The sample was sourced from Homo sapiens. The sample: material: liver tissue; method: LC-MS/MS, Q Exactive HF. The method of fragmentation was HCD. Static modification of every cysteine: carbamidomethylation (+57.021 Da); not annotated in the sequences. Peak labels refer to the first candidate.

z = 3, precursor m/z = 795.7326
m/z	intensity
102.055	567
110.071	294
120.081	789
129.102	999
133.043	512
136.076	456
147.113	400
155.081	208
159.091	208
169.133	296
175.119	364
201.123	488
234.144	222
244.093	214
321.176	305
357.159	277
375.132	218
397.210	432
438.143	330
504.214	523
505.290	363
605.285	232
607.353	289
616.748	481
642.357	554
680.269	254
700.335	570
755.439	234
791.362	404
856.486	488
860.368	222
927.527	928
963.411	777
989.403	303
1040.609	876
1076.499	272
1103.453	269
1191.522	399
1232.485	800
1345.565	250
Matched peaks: {"147.113": "y1", "234.144": "y2", "321.176": "y3", "505.290": "y5", "642.357": "y6", "755.439": "y7", "856.486": "y8", "927.527": "y9", "1040.609": "y10", "504.214": "b4", "700.335": "b6", "860.368": "b7", "989.403": "b8", "1103.453": "b9", "1232.485": "b10", "616.748": "b10++", "1345.565": "b11", "129.102": "y1-H2O", "244.093": "b4-NH3++", "201.123": "int. IS", "357.159": "int. PVC", "102.055": "imm. E", "110.071": "imm. H", "133.043": "imm. C(cam)"}
Peptide candidates:
- KMEDPVCENEILATLHAISSK, 0.99
Elemental formula: C101H169N27O35S2
Calculated mass: 2384.1716 Da
Error: +1.8 ppm
Bonds covered: 15 of 20
Observed mass: 2384.176 Da
Order not shown by the fragments: K1-D4, P5-V6, A17-I18